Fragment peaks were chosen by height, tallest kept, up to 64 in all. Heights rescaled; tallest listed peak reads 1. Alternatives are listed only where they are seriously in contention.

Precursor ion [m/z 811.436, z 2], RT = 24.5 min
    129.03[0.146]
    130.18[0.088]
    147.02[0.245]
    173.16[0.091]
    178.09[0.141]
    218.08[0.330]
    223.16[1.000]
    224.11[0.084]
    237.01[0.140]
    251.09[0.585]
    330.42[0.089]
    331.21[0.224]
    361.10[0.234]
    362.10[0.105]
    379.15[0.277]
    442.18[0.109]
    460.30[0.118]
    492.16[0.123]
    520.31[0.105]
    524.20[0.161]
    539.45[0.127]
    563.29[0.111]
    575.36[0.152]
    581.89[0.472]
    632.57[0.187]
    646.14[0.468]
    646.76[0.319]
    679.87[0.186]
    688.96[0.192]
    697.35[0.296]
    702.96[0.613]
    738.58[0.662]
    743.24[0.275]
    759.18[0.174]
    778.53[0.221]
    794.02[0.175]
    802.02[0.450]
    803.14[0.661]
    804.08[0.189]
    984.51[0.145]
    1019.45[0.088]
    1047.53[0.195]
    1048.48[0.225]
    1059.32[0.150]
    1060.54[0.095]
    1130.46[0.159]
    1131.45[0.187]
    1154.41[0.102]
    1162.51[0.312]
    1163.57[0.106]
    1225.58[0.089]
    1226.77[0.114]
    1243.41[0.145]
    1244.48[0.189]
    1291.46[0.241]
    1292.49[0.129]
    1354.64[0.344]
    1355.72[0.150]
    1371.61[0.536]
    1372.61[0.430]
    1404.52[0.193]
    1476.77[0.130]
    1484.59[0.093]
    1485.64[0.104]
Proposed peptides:
  HIQLAVRNDDELAK (secure)
Modified residues: none
Molecular formula: C69H116N22O23
Monoisotopic mass: 1620.8584 Da
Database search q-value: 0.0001
Order not fixed by the main ion series: V6-D9
Labelled peaks: 223.16 -> a2, 738.58 -> b13^2+, 702.96 -> b12^2+, 251.09 -> b2, 1371.61 -> y12, 581.89 -> b10^2+, 802.02 -> prec-H2O^2+, 1372.61 -> y12 iso1, 1354.64 -> y12-NH3, 218.08 -> y2, 646.76 -> b11^2+, 1162.51 -> b10, 379.15 -> b3, 147.02 -> y1, 1291.46 -> b11, 361.10 -> b3-H2O, 331.21 -> y3, 1047.53 -> b9, 1404.52 -> b12, 524.20 -> b9^2+, 1130.46 -> y10, 575.36 -> y5, 1355.72 -> y12-NH3 iso1, 129.03 -> y1-H2O, 1292.49 -> b11 iso1, 492.16 -> b4, 460.30 -> y4, 563.29 -> b5, 442.18 -> y4-H2O, 1163.57 -> b10 iso1, 1485.64 -> y13 iso1, 1484.59 -> y13, 1225.58 -> y11-H2O

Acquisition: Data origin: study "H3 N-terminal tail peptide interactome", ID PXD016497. Sample origin: Xenopus laevis. Recorded for this sample: material: egg extract; extract: biotinylated H3.3 N-terminal tail peptide pull-down, streptavidin beads. The peptides result from digestion with trypsin. Spectra were recorded on Orbitrap Fusion using HCD fragmentation. MS2 resolution: low (0.5 m/z tolerance).